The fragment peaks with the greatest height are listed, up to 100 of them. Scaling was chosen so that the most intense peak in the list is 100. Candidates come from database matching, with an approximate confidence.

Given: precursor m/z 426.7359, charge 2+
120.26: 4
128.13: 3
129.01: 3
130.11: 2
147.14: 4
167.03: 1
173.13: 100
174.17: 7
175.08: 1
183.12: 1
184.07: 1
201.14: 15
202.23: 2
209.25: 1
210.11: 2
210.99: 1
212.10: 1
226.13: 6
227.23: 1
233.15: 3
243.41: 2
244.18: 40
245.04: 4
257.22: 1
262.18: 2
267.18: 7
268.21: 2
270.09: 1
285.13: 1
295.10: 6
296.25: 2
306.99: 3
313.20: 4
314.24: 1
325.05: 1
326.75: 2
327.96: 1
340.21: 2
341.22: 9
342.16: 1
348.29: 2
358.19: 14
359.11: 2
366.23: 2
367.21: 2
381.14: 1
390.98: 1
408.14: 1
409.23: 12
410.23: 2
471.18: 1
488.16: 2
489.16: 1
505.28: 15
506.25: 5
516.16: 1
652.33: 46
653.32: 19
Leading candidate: SLFFNPK, uncertain; SIFFNPK, uncertain
Precursor neutral mass: 851.457 Da
Fragment ions, assuming the first: 173.13 (a2) | 652.33 (y5) | 244.18 (y2) | 653.32 (y5 iso1) | 505.28 (y4) | 201.14 (b2) | 358.19 (y3) | 341.22 (y3-NH3) | 226.13 (y2-H2O) | 506.25 (y4 iso1) | 147.14 (y1) | 129.01 (y1-H2O) | 340.21 (y3-H2O) | 359.11 (y3 iso1)

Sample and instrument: Derived from Sus scrofa domesticus. Experimental condition: strain: Duroc; material: seminal plasma extracellular vesicles; method: nano-LC C18, Orbitrap Fusion Lumos, positive mode, data-dependent acquisition. The enzyme used for digestion was trypsin. For these spectra the fragmentation method was HCD. Expect fragment mass errors of up to 0.5 m/z.